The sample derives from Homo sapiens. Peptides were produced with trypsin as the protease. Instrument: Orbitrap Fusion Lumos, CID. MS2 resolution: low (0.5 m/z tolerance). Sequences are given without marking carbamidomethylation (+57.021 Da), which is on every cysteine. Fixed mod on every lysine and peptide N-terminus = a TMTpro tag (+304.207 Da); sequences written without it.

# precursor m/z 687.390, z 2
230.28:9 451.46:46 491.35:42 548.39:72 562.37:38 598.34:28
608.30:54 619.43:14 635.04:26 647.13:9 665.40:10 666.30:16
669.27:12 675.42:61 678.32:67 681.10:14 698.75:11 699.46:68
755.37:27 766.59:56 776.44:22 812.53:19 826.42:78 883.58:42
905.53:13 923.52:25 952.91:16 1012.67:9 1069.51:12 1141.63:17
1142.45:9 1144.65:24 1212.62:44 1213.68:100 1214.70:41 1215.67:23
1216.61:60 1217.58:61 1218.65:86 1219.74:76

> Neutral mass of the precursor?
1372.765 Da; that is (m/z − 1.00728) times 2.

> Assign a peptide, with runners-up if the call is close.
GMDFAPK (confidence 99%)

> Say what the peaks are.
451.46	y1
548.39	y2
608.30	b3
619.43	y3
678.32	prec-H2O 2+
755.37	b4
766.59	y4
826.42	b5
905.53	b6-H2O
923.52	b6
1012.67	y6

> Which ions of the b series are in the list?
b3, b4, b5 and b6.

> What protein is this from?
Superkiller complex protein 2 (SKIC2, Q15477), residues 193 to 199.

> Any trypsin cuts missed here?
Count: 0.